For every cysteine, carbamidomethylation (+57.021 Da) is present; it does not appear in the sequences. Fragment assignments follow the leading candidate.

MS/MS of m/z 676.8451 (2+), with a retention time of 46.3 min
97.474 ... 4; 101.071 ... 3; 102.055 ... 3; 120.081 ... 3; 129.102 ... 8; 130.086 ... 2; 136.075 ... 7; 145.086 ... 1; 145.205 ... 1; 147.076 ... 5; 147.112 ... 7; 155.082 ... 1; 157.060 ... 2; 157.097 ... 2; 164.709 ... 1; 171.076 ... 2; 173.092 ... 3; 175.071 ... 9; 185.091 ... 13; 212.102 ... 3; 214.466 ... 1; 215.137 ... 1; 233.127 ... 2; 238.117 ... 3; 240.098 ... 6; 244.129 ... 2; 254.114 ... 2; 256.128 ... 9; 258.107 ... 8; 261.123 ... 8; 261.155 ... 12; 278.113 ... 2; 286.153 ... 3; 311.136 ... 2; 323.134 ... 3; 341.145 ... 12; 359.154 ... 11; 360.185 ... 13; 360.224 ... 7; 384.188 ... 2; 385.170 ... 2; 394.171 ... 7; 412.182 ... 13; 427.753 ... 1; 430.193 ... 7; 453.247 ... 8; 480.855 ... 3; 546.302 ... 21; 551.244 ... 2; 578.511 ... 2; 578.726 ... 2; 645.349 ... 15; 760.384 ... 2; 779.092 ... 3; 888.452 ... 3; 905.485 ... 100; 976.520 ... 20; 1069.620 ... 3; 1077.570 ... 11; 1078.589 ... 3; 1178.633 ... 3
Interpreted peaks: 147.112 y1 +K, 261.155 y2 +N, 360.224 y3 +V, 546.302 y4 +W, 905.485 y7 +PYV, 453.247 y7^2+, 976.520 y8 +A, 1077.570 y9 +T, 175.071 b2 +SS, 129.102 y1-H2O, 130.086 y1-NH3, 244.129 y2-NH3, 888.452 y7-NH3, 157.060 b2-H2O, 258.107 b3-H2O, 359.154 b4-H2O, 430.193 b5-H2O, 147.076 a2, 155.082 internal TA-H2O, 173.092 internal TA, 233.127 internal PY-CO, 261.123 internal PY, 286.153 internal VW, 136.075 immonium Y
Candidates:
1. SSTTAPYVWVNK [secure, 99%]
Modified residues: none; Elemental formula: C62H93N15O19; Share of listed intensity explained: 63%; Neutral mass: 1351.676 Da; Specificity: one end was not made by the enzyme

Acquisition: Sample from Paramecium tetraurelia. Proximity-labelled proteins separated in gel; plugs destained, reduced (DTT), alkylated (IAA), trypsin digested, ZipTip desalted; nano-LC C18 98-min gradient on Q Exactive Plus, positive mode, Top20 HCD DDA. enzyme=trypsin.